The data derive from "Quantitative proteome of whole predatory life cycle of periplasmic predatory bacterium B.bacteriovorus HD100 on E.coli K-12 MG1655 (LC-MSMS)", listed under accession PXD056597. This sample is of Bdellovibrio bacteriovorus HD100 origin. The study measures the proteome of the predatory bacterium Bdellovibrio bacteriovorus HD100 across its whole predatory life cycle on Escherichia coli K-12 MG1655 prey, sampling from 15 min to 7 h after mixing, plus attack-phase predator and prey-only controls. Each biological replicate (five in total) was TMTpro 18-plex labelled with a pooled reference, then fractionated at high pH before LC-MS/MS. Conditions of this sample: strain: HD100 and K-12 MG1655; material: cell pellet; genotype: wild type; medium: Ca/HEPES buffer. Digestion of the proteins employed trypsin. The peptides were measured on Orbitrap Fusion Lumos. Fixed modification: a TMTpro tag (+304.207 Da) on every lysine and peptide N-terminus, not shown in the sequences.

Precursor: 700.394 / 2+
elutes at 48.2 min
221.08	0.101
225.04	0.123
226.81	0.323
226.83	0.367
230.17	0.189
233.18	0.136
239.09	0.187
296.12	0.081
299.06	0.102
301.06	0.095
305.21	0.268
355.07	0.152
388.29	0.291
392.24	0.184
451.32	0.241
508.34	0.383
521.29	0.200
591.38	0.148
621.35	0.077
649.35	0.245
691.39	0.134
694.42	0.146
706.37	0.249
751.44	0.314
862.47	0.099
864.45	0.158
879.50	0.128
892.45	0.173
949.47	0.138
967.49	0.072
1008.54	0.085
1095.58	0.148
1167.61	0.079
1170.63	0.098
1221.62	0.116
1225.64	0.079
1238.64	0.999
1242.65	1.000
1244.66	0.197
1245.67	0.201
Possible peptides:
1. SEQGWGK - confident, 99%
Bonds covered: 6 of 6
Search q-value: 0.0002
Protein match: Zinc/iron-chelating domain-containing protein (Bd0554, Q6MQC1)
Precursor neutral mass: 1398.773 Da
Residues whose order the peaks leave open: none
Peak assignments: y2 at 508.34; y4 at 751.44; tag ion at 305.21; b4 at 706.37; b3 at 649.35; y1 at 451.32; b2 at 521.29; b1 at 392.24; b5 at 892.45; a5 at 864.45; y3 at 694.42; b6 at 949.47; prec-H2O(2+) at 691.39; y5 at 879.50; y5-NH3 at 862.47; y6 at 1008.54; a3 at 621.35